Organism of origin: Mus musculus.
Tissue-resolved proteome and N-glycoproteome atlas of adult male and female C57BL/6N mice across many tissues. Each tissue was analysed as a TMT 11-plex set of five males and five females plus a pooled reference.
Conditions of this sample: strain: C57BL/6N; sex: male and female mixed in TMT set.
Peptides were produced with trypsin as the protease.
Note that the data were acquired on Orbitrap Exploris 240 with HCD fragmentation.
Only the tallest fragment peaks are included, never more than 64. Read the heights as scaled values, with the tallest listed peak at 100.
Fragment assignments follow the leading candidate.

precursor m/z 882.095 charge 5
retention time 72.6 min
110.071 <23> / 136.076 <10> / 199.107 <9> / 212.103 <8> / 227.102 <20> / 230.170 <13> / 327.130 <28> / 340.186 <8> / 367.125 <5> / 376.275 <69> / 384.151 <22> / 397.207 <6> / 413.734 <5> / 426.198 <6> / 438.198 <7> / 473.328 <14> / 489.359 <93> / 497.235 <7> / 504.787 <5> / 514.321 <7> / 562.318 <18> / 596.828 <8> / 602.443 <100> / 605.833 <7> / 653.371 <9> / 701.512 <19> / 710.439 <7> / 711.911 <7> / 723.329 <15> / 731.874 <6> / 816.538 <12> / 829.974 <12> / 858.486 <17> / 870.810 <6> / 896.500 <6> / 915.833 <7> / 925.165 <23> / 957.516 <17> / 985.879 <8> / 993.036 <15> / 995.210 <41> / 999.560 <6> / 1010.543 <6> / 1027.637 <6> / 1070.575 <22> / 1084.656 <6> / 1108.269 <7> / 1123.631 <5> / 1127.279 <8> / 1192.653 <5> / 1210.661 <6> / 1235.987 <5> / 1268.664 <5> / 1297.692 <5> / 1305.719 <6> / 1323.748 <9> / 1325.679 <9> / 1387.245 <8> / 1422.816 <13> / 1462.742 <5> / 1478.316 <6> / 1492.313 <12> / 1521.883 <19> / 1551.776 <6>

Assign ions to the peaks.
immonium H at 110.071 | immonium Y at 136.076 | internal-PE-28 at 199.107 | internal-PN at 212.103 | internal-PE at 227.102 | cleaved tag at 230.170 | internal-PND at 327.130 | internal-IPE at 340.186 | y1 at 376.275 | internal-GPND at 384.151 | internal-PELG at 397.207 | internal-PNDV at 426.198 | y2 at 489.359 | y7^2 at 514.321 | b9^2 at 562.318 | b10-18^2 at 596.828 | y3 at 602.443 | b10^2 at 605.833 | b11-18^2 at 653.371 | y4 at 701.512 | b5 at 710.439 | b12^2 at 711.911 | y5 at 816.538 | b14^2 at 829.974 | b15^2 at 858.486 | b23^3 at 870.810 | b7 at 896.500 | b24^3 at 925.165 | b25^3 at 957.516 | b18^2 at 993.036 | b26^3 at 995.210 | b8 at 1010.543 | y7 at 1027.637 | b28^3 at 1070.575 | y8 at 1084.656 | b29^3 at 1108.269 | b9 at 1123.631 | b30^3 at 1127.279 | b10-18 at 1192.653 | b10 at 1210.661 | b33^3 at 1235.987 | b23^2 at 1305.719 | b11 at 1323.748 | b24^2 at 1387.245 | b12 at 1422.816 | b26^2 at 1492.313 | b13 at 1521.883

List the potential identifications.
[Acetyl]-AAPAK[TMT6plex]GENLSLVVHGPGDIRLENYPIPELGPNDVLLK[TMT6plex]
Confidence: almost certain

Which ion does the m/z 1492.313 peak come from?
m/z 1492.313 is identified as b26^2, representing the first 26 residues (AAPAKGENLSLVVHGPGDIRLENYPI), charge 2+.

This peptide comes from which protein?
Sorbitol dehydrogenase (Sord, Q64442), residues 2 to 38.

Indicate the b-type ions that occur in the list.
b5, b7, b8, b9, b10, b11, b12, b13, b14, b15, b18, b23, b24, b25, b26, b28, b29, b30 and b33.